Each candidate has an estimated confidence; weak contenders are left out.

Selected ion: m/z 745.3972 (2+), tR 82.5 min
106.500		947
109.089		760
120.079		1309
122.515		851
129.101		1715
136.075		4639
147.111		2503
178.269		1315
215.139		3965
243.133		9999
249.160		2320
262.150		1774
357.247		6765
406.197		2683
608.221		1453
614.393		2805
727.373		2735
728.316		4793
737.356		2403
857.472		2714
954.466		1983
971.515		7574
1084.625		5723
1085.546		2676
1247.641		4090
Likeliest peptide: IEYLNNEGSLPIK
Estimated confidence: 99%
Chemical formula: C67H108N16O22
Share of listed intensity explained: 61%
Bonds covered: 7 of 12
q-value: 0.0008
Measured neutral mass: 1488.780 Da
Peak labels: 147.11 [y1] | 357.25 [y3] | 614.39 [y6] | 857.47 [y8] | 971.52 [y9] | 1247.64 [y11] | 243.13 [b2] | 406.20 [b3] | 129.10 [y1-18] | 215.14 [a2] | 136.08 [imm Y]

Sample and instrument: Sample conditions: organism: Saccharomyces cerevisiae. Digestion was done with trypsin. Fragmentation | HCD.